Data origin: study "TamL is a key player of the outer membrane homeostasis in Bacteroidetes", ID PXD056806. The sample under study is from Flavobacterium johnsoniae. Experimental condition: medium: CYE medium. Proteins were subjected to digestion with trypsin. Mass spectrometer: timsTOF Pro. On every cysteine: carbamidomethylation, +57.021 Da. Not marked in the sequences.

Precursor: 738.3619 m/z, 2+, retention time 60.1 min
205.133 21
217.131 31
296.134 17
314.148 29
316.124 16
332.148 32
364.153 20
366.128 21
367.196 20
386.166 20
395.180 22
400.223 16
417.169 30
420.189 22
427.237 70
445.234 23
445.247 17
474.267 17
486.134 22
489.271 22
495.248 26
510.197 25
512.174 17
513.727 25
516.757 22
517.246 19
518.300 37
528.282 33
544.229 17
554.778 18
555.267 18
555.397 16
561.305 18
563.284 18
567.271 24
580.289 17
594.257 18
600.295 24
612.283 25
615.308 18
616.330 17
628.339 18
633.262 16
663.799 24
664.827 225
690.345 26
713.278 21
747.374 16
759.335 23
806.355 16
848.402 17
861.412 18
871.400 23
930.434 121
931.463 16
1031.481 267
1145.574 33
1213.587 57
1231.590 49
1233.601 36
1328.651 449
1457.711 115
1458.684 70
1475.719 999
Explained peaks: 1475.72 precursor, 1328.65 y12, 1031.48 y9, 664.83 y12 2+, 930.43 y8, 427.24 b4-H2O, 1213.59 y11-H2O, 1231.59 y11, 528.28 b5-H2O, 217.13 a2, 314.15 b3-H2O, 367.20 y3, 615.31 y5, 861.41 b8, 445.25 b4, 316.12 internal SNN, 747.37 b7
Candidate peptides:
- FPSITSNNFTYGK - 99%
Mods: none
Mass error: +0.0 ppm
Explained intensity: 68%
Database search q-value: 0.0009
Neutral mass: 1474.709 Da